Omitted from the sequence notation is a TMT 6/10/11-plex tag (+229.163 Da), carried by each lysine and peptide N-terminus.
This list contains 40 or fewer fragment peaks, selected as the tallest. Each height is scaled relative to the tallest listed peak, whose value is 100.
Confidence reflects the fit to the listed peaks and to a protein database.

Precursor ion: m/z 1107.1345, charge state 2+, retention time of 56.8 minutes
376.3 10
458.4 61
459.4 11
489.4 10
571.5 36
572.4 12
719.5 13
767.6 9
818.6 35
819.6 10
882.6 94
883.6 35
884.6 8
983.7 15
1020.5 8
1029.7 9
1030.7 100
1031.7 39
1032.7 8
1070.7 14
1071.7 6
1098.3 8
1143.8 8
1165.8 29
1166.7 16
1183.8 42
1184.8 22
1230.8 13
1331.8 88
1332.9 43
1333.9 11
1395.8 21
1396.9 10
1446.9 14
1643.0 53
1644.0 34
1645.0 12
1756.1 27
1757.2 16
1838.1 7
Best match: LDLPVN[+0.9840]TSIPN[+0.9840]VTEIK 99%
Molecular formula: C94[13C]8H171N19[15N]2O32 | Precursor mass error: -2.9 ppm | Explained intensity: 93% | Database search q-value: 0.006 | Protein: Integrin alpha-1 (Itga1, Q3V3R4)
Peaks accounted for: 1030.7 [y7], 882.6 [b6], 1331.8 [y10], 458.4 [b2], 1643.0 [y13], 1332.9 [y10 M+1], 1183.8 [b9], 1031.7 [y7 M+1], 571.5 [b3], 883.6 [b6 M+1], 818.6 [y5], 1644.0 [y13 M+1], 1165.8 [b9-H2O], 1756.1 [y14], 1184.8 [b9 M+1], 1395.8 [b11], 1757.2 [y14 M+1], 983.7 [b7], 1070.7 [b8], 1446.9 [y11], 1230.8 [y9], 719.5 [y4], 572.4 [b3 M+1], 459.4 [b2 M+1], 819.6 [y5 M+1], 489.4 [y2], 1396.9 [b11 M+1], 376.3 [y1], 767.6 [b5], 1143.8 [y8], 1098.3 [parent-H2O++], 1838.1 [b15], 1071.7 [b8 M+1]

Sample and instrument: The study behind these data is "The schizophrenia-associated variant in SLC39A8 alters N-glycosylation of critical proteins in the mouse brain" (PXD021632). Organism of origin: Mus musculus. Recorded for this sample: material: cerebral cortex; time: adult; extract: N-glycopeptides (HILIC and multi-lectin enrichment, PNGase F deglycosylated); fraction: 9. Protease: trypsin. Spectra were recorded on Orbitrap Fusion Lumos using CID fragmentation. Low-resolution MS/MS; allow 0.5 m/z on fragment masses.